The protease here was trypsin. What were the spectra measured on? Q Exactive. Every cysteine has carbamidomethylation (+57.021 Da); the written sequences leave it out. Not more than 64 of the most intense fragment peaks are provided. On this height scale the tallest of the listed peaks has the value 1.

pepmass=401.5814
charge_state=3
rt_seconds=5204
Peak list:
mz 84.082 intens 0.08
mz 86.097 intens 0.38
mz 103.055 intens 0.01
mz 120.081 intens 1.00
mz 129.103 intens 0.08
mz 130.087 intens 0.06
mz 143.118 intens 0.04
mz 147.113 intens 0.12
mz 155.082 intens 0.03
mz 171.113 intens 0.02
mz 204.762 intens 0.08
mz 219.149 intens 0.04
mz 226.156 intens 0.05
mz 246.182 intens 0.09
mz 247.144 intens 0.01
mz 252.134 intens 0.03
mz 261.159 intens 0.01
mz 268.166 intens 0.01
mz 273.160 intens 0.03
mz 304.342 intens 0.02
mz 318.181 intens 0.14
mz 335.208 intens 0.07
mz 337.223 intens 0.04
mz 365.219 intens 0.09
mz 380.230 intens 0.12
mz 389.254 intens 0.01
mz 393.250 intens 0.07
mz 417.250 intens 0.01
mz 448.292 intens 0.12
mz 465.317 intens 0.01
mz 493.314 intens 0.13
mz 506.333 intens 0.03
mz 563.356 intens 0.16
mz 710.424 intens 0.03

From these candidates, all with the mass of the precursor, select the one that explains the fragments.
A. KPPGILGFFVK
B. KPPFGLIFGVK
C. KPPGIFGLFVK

C.

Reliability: 99%
Marked peaks:
147.113,y1
246.182,y2
393.250,y3
506.333,y4
563.356,y5
710.424,y6
226.156,b2
380.230,b4
493.314,b5
129.103,y1-18
130.087,y1-17
465.317,a5
143.118,internal GI-28
155.082,internal PG
171.113,internal GI
219.149,internal FV-28
247.144,internal FV
252.134,internal PPG
261.159,internal IF
268.166,internal PGI
318.181,internal GIF
365.219,internal PPGI
417.250,internal GLFV
84.082,immonium K-17
86.097,immonium L/I
120.081,immonium F